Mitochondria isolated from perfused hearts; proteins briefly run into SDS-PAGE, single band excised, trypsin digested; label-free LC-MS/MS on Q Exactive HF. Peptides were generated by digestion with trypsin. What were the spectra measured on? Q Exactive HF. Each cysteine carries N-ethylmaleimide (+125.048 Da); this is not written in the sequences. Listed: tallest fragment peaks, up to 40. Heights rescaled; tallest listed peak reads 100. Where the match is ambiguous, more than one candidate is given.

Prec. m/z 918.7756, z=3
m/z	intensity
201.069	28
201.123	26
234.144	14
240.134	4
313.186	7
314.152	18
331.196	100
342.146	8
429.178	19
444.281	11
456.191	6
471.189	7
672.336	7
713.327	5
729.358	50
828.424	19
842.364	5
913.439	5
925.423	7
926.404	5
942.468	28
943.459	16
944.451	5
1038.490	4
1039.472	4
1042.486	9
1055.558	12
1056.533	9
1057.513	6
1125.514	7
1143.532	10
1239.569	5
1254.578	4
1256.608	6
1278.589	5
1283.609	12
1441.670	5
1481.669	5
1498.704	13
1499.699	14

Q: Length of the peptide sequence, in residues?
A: Peptide length = 23 residues.

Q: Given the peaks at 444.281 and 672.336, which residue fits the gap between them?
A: The gap amounts to 228.055; the matching residue is cysteine (C) with N-ethylmaleimide at residue mass 228.057.

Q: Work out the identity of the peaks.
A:
* 234.14 = y2+
* 331.20 = y3+
* 444.28 = y4+
* 672.34 = y5+
* 729.36 = y6+
* 828.42 = y7+
* 942.47 = y8+
* 1055.56 = y9+
* 1283.61 = y10+
* 1441.67 = y12+
* 1498.70 = y13+
* 201.12 = b2+
* 429.18 = b3+
* 913.44 = b7+
* 1042.49 = b8+
* 1143.53 = b9+
* 1256.61 = b10+
* 313.19 = y3-H2O+
* 1481.67 = y13-NH3+
* 1125.51 = b9-H2O+
* 314.15 = int. CI-CO
* 342.15 = int. CI
* 456.19 = int. CLN
* 471.19 = int. CIE
* 1499.70 = y13+ isotope

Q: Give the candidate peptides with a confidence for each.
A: TVCIEKNETLGGTCLNVGCIPSK 99%

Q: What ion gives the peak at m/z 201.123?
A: The peak at m/z 201.123 comes from b2+, that is, the first 2 residues (TV), charge 1+.

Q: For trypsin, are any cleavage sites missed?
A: The number of missed sites is 1: after K6.